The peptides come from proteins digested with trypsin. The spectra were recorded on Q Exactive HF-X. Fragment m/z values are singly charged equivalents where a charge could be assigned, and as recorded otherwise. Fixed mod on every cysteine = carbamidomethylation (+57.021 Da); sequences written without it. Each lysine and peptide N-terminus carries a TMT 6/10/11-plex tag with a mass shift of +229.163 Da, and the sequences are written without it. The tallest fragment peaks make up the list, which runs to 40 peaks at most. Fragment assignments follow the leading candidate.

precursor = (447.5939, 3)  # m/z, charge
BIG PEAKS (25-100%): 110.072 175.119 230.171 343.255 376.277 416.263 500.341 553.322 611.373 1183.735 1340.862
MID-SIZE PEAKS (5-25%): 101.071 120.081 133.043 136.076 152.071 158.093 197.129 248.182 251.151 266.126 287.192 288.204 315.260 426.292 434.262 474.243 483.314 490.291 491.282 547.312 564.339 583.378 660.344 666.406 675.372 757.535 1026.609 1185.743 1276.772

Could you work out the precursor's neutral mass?
Evaluating 3 × (m/z − 1.00728) gives 1339.760 Da.

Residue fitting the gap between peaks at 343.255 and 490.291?
The gap comes to 147.036. The residue that fits is methionine (M) with oxidation, residue mass 147.035.

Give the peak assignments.
175.119 y1; 288.204 y2; 416.263 y3; 553.322 y4; 666.406 y5; 343.255 b1; 490.291 b2; 547.312 b3; 675.372 b4; 158.093 y1-NH3; 426.292 b2-CH4SO; 483.314 b3-CH4SO; 611.373 b4-CH4SO; 315.260 a1; 251.151 int. IH; 266.126 int. HQ; 101.071 Q immonium; 110.072 H immonium; 230.171 intact tag

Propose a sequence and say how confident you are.
1. LM[Oxidation]GQIHQLR [0.99]

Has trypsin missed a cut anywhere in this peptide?
The peptide contains none.